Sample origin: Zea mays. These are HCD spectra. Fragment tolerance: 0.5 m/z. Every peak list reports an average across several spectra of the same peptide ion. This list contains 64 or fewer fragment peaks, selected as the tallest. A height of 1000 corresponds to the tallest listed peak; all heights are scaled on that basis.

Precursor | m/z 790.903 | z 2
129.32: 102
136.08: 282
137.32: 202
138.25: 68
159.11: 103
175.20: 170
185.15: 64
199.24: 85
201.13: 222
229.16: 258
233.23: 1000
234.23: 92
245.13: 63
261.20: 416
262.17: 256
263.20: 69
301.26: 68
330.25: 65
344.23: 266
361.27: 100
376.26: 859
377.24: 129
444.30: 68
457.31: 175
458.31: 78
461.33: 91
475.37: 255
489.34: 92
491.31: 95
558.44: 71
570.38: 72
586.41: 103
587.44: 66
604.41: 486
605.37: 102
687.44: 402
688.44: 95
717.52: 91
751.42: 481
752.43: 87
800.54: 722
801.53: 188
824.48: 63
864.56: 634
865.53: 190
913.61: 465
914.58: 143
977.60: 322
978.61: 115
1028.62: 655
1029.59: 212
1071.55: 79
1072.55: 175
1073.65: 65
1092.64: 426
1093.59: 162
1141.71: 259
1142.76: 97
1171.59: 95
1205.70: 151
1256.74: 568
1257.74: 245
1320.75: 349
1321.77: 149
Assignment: FLDLDILM[Oxidation]ENVSR
Estimated confidence: 0.99
Modified residues: oxidation on M8
Share of listed intensity explained: 51%
Bonds covered: 9 of 12
Order taken from the database: F1-L2, M8-E9, V11-S12
Annotation: 175.20 y1; 361.27 y3; 475.37 y4; 751.42 y6; 864.56 y7; 977.60 y8; 1092.64 y9; 1205.70 y10; 1320.75 y11; 261.20 b2; 376.26 b3; 489.34 b4; 717.52 b6; 245.13 y2-17; 344.23 y3-17; 457.31 y4-18; 233.23 a2; 461.33 a4; 586.41 b5-18 or y5-18; 604.41 y5 or b5; 377.24 b3 isotope; 752.43 y6 isotope; 865.53 y7 isotope; 978.61 y8 isotope; 1093.59 y9 isotope; 1321.77 y11 isotope